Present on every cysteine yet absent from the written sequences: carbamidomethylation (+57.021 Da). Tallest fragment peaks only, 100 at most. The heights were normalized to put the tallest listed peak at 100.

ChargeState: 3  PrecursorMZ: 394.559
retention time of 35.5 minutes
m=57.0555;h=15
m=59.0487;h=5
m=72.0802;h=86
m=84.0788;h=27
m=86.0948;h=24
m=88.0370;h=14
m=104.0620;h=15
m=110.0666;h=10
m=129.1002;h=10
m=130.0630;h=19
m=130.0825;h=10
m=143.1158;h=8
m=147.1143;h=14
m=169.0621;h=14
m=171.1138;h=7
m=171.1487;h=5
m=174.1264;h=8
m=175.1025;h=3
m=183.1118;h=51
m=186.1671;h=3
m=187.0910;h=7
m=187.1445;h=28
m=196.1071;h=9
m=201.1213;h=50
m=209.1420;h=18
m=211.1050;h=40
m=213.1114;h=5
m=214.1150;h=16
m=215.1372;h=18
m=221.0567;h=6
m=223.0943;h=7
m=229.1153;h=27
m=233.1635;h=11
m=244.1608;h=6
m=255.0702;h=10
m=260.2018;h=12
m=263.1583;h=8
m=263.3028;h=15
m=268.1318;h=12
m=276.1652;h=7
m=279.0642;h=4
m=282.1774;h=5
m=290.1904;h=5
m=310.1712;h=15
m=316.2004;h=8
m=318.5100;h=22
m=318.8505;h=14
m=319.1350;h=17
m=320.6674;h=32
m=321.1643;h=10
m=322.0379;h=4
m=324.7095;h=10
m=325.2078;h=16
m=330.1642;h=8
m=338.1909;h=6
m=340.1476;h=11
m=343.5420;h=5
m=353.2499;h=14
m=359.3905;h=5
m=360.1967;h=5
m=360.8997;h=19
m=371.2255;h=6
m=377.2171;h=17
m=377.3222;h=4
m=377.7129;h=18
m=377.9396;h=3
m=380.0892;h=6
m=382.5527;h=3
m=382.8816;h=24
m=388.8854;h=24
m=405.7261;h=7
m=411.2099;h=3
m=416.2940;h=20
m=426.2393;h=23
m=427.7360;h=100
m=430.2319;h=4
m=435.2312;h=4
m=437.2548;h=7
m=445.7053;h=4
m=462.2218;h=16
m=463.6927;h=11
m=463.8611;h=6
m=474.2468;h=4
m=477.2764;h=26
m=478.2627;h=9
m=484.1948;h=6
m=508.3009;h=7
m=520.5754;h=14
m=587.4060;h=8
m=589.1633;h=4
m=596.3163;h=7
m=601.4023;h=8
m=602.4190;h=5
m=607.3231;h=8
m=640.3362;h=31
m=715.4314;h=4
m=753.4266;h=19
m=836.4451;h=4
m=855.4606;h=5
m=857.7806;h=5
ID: EVVTIDVHAAK
Confidence in the match: secure, 99%
Molecular formula: C52H88N14O17
Calculated monoisotopic mass: 1180.6452 Da
Cleavages seen: 7 of 10
From protein: Rhodanese domain-containing protein (L484_026666, W9SMZ2)
Location: 24-34
Measured neutral mass: 1180.655 Da
Ion assignments: 72.0802 -> imm. V, 84.0788 -> imm. K-NH3, 86.0948 -> imm. L/I, 129.1002 -> y1-H2O, 147.1143 -> y1, 201.1213 -> a2, 211.1050 -> b2-H2O, 229.1153 -> b2, 263.1583 -> y5++, 310.1712 -> b3-H2O, 320.6674 -> y6++, 330.1642 -> internal TID, 377.2171 -> y7++, 388.8854 -> prec-NH3+++, 426.2393 -> y4, 427.7360 -> y8++, 477.2764 -> y9++, 640.3362 -> y6, 753.4266 -> y7, 836.4451 -> y8-H2O

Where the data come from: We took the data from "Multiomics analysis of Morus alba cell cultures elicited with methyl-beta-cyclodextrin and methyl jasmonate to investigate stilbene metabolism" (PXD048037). Species: Morus alba. Sample conditions: material: suspension culture cells; extract: total protein, phenol extraction, tryptic digest; treatment: control (unelicited); time: 24 h. Digestion of the proteins employed trypsin. The spectra come from 6550 iFunnel Q-TOF LC/MS, and fragmentation was by CID.